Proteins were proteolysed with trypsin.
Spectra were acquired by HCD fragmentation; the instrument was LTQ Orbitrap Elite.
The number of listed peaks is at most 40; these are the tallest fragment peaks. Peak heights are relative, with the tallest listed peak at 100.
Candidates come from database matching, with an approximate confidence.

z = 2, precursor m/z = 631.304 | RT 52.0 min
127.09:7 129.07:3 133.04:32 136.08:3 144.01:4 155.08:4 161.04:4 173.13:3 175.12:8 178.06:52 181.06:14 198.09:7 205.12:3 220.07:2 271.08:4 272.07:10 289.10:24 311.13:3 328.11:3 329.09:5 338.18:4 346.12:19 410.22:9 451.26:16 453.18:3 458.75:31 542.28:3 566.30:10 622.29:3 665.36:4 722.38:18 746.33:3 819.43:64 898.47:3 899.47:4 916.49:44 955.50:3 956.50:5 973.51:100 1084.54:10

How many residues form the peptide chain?
Its length is 11 residues.

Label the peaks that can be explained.
973.51 y9, 819.43 y7, 916.49 y8, 133.04 a1, 458.75 y8 2+, 289.10 b2, 346.12 b3, 722.38 y6, 451.26 y3, 566.30 y4, 1084.54 y10-NH3, 272.07 b2-NH3, 410.22 y7 2+, 175.12 y1, 127.09 int. GP-CO, 329.09 b3-NH3, 155.08 int. GP, 338.18 y2, 665.36 y5, 271.08 b2-H2O, 899.47 y8-NH3, 955.50 y9-H2O, 328.11 b3-H2O, 898.47 y8-H2O, 622.29 parent-H2O 2+, 542.28 y10-H2O 2+, 136.08 imm Y

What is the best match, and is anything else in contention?
C(+57.02)QGPPGVDLYR
Certainty: 99%

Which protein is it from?
Platelet glycoprotein VI (GP6, Q9HCN6), residues 48 to 58.

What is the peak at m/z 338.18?
The identity of the m/z 338.18 peak is y2: the last 2 residues (YR), charge 1+.